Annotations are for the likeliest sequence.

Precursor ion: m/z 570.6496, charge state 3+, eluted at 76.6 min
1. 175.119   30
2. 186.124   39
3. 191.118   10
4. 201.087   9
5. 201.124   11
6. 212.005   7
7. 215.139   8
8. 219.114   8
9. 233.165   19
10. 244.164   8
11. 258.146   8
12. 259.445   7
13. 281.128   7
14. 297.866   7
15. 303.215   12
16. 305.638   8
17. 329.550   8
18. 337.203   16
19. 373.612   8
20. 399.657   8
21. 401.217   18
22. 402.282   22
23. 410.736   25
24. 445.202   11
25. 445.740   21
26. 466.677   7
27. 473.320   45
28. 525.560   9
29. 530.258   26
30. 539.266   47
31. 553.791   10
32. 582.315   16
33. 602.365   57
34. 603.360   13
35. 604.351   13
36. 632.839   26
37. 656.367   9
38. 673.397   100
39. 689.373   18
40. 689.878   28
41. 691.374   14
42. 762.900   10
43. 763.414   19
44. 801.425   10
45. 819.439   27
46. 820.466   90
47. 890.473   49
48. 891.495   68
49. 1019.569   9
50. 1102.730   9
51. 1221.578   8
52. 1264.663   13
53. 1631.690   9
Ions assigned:
mz,ion
175.119,y1
186.124,b1
191.118,internal AF-CO
201.087,internal AE
215.139,internal IT
219.114,internal AF
303.215,y2
337.203,y6²⁺
401.217,b7-H2O²⁺
402.282,y3
410.736,y7²⁺
445.740,b8²⁺
473.320,y4
553.791,y10²⁺
582.315,y11²⁺
602.365,y5
604.351,b5
632.839,y12²⁺
656.367,y6-NH3
673.397,y6
689.373,y13²⁺
689.878,y13²⁺ iso1
691.374,b6
762.900,y14²⁺
801.425,b7-H2O
819.439,b7
820.466,y7
890.473,b8
891.495,y8
1019.569,y9
1264.663,y12
Likeliest peptide: (+57.02)-KFITGSQAFAEAVKR, 80% / K(+57.02)FITGSQAFAEAVKR, 5%
Too few site-determining ions to place the modification firmly.
From protein: Ferredoxin oxidoreductase alpha subunit (forA2, O67229)
Residues: 21-35
Taxon: Aquifex aeolicus

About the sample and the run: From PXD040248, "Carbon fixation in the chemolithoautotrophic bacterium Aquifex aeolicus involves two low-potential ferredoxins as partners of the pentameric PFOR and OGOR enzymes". The biological material was derived from Aquifex aeolicus. Cells lysed, total soluble and membrane proteins solubilised in 5% SDS, trypsin digested on S-Trap micro columns; nano-LC C18 (EASY-spray) on Q Exactive Plus, top-10 data-dependent acquisition, Proteome Discoverer/Sequest search. Protease for the digest: trypsin. Tandem mass spectra were obtained by HCD.